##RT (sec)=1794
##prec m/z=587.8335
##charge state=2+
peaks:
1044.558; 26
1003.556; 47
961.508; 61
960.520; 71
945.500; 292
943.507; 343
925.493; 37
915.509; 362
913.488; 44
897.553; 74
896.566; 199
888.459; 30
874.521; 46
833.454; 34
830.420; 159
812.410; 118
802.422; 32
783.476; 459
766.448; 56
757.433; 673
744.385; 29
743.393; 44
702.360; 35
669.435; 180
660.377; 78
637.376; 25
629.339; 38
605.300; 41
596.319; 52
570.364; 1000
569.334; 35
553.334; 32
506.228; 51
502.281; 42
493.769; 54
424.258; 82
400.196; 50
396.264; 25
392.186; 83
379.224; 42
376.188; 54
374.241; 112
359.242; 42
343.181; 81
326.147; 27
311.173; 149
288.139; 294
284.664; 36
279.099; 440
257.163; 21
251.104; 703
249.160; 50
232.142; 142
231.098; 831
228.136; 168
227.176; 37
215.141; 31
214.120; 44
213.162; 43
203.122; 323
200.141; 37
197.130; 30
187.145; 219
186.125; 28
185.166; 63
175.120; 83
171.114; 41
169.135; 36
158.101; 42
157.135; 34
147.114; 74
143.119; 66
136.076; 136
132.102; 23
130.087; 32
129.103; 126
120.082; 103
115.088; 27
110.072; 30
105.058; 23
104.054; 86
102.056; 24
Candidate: DYINVPVNLK (firm)
Chemical formula: C54H87N13O16; Theoretical neutral mass: 1173.6394 Da; Error: +11.1 ppm; Explained intensity: 39%; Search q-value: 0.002; Order not fixed by the main ion series: D1-Y2, P6-V7, N8-L9
Peak identities: y1-H2O 129.103, y1-NH3 130.087, imm. Y 136.076, y1 147.114, a2 251.104, b2 279.099, NVP internal 311.173, y3 374.241, b3 392.186, INVP internal 424.258, b4 506.228, y5-NH3 553.334, y5 570.364, b5 605.300, y6 669.435, y7-NH3 766.448, y7 783.476, y8 896.566

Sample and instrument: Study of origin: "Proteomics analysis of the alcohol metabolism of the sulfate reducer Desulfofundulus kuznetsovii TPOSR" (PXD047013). Taxonomy: Desulfofundulus sp. TPOSR. Conditions of this sample: strain: TPOSR (DSM 110707); genome: GCF_011393055.1; material: cells; treatment: methanol (20 mM) as electron donor; time: mid-exponential phase. The digesting enzyme was trypsin. Instrument used: Orbitrap Exploris 480. Fragmentation used: HCD.